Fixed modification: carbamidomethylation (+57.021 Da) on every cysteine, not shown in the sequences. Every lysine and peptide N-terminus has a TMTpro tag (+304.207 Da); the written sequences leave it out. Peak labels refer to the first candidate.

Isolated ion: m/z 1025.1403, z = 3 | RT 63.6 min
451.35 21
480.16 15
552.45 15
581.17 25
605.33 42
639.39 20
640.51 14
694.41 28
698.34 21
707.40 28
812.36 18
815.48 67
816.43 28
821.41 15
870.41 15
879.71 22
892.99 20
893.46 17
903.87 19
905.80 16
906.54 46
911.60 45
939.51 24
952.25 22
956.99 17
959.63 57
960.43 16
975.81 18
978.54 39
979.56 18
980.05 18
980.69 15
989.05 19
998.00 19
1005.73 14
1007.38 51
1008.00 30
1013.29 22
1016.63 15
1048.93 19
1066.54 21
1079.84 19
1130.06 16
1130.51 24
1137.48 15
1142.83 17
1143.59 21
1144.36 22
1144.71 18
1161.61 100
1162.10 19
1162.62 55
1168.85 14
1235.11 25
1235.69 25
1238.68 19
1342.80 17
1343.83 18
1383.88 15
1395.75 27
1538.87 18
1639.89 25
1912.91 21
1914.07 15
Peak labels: 451.35 (y_1 +K) | 552.45 (y_2 +T) | 639.39 (y_3 +S) | 959.63 (y_5 +CC) | 1161.61 (y_7 +N[+0.9840]S) | 903.87 (y_12²⁺) | 998.00 (y_14²⁺ +ST) | 1130.06 (y_16²⁺ +YT) | 1235.11 (y_18²⁺ +PI) | 605.33 (b_3 +GNE) | 815.48 (b_5 +PI) | 978.54 (b_6 +Y) | 1395.75 (b_10) | 698.34 (b_10²⁺) | 1639.89 (b_12 +ED) | 1912.91 (b_14 +CI) | 956.99 (b_14²⁺) | 1143.59 (y_7-H2O) | 989.05 (y_14-H2O²⁺) | 1005.73 (b_15-H2O²⁺) | 1048.93 (y_15²⁺ or b_16-H2O²⁺) | 816.43 (b_5 iso1) | 960.43 (y_5 iso1) | 979.56 (b_6 iso1) | 1914.07 (b_14 iso1)
Sequence: GNEPIYTSTQEDCIN[+0.9840]SCCSTK, 0.95
Elemental formula: C113[13C]14H203N29[15N]4O48S3
Calculated monoisotopic mass: 3072.3971 Da
Precursor mass error: +0.6 ppm
Share of listed intensity explained: 45%
Bonds covered: 12 of 20
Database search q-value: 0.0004
Source protein: MANSC domain containing 1 (MANSC1, A0A1D5R7E9)
Taxon: Macaca mulatta

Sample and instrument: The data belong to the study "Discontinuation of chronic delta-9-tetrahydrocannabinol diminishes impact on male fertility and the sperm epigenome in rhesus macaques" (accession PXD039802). Organism: Macaca mulatta. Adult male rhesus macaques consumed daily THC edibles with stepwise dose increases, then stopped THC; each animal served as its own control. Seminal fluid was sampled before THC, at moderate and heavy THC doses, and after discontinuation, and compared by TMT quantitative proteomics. Recorded for this sample: run type: fraction series; material: seminal fluid; mixed conditions: pre-THC, moderate THC, heavy THC and post-discontinuation samples plus pooled reference. Enzyme: trypsin. The mass spectrometer used for acquisition was Orbitrap Fusion. Fragment tolerance: 0.5 m/z.